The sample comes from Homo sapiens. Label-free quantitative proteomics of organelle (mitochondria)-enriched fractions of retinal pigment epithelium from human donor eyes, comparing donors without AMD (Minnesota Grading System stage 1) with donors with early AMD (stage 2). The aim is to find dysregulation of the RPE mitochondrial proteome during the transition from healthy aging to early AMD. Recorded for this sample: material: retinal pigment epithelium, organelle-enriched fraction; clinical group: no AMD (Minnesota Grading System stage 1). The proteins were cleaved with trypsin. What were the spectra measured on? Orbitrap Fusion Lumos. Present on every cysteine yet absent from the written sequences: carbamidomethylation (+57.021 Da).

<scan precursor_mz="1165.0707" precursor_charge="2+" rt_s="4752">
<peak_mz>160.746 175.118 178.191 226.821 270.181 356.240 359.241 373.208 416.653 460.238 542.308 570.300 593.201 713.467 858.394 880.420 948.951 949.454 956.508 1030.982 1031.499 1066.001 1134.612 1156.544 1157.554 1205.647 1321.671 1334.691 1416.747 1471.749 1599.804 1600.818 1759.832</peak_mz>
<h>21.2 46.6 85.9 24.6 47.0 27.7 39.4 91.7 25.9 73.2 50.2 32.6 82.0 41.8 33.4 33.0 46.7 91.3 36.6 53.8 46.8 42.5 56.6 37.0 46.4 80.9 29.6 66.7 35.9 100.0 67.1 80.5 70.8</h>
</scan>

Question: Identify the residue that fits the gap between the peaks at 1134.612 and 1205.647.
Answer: The residue mass of alanine (A) is 71.037, which matches the gap of 71.035.

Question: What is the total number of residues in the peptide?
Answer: Number of residues: 20.

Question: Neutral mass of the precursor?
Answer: Neutral mass = 2 × (m/z − 1.00728) = 2328.127 Da.

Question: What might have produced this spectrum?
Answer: VVAYHCQHEAYEEALAVLAR (prob. 0.99)

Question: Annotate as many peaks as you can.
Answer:
* 175.118 = y1
* 270.181 = b3
* 359.241 = y3
* 542.308 = a5
* 570.300 = b5
* 713.467 = y7
* 858.394 = b7
* 880.420 = y15++
* 948.951 = y16++
* 949.454 = y16++ isotope
* 1066.001 = y18++
* 1134.612 = y10
* 1156.544 = p-NH3++
* 1205.647 = y11
* 1334.691 = y12
* 1471.749 = y13
* 1599.804 = y14
* 1600.818 = y14 isotope
* 1759.832 = y15